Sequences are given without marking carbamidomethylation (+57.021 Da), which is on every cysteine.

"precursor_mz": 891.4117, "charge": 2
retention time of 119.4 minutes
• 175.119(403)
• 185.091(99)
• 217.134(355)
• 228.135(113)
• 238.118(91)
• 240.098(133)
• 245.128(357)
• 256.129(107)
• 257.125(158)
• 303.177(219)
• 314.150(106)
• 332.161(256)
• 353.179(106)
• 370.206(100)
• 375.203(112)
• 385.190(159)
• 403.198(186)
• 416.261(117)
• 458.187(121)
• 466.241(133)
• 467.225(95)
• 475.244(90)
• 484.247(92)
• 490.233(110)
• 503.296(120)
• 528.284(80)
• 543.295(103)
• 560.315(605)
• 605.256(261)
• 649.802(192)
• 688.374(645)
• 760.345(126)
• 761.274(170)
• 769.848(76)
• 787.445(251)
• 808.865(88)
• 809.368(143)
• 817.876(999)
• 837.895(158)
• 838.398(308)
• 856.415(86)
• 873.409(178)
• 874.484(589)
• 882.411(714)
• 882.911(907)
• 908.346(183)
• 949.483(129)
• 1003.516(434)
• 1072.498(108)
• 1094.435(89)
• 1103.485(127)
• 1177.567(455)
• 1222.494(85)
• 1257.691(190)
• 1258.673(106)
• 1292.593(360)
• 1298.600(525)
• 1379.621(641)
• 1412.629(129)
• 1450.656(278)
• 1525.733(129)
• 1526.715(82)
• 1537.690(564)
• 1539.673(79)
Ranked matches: no peptide assigned
Measured neutral mass: 1780.809 Da

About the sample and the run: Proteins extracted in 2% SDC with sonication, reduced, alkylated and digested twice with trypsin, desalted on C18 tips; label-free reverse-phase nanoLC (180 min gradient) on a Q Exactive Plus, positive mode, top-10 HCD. The sample: organism: Synechococcus; treatment: cyanophage infection. Proteins were subjected to digestion with trypsin. The experiment used HCD for fragmentation.